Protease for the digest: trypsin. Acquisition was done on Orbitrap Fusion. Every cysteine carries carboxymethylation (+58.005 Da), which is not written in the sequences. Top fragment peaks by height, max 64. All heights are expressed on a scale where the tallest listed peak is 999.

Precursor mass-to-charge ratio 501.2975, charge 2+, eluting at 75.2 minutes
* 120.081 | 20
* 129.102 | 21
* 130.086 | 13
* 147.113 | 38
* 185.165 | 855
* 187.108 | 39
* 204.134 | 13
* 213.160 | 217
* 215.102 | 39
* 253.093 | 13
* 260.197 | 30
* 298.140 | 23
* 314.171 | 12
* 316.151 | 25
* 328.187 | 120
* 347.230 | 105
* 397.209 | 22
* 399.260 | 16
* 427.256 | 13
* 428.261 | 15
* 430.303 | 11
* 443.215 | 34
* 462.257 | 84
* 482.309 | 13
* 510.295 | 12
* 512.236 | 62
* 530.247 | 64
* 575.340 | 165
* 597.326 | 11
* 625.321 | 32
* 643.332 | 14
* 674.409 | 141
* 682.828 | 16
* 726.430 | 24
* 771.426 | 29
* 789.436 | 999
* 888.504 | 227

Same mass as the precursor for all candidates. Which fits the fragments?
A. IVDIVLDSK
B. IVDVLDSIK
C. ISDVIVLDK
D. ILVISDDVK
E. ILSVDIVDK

B, IVDVLDSIK. Matched b and y ions by option: 7 for A, 11 for B, 3 for C, 2 for D and 2 for E.

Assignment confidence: firm
Marked peaks: 147.113 y1, 260.197 y2, 347.230 y3, 462.257 y4, 575.340 y5, 674.409 y6, 789.436 y7, 888.504 y8, 213.160 b2, 328.187 b3, 427.256 b4, 129.102 y1-H2O, 130.086 y1-NH3, 771.426 y7-H2O, 185.165 a2, 399.260 a4, 187.108 int(VD-CO), 215.102 int(VD), 298.140 int(LDS-H2O), 314.171 int(VDV), 316.151 int(LDS), 443.215 int(DVLD)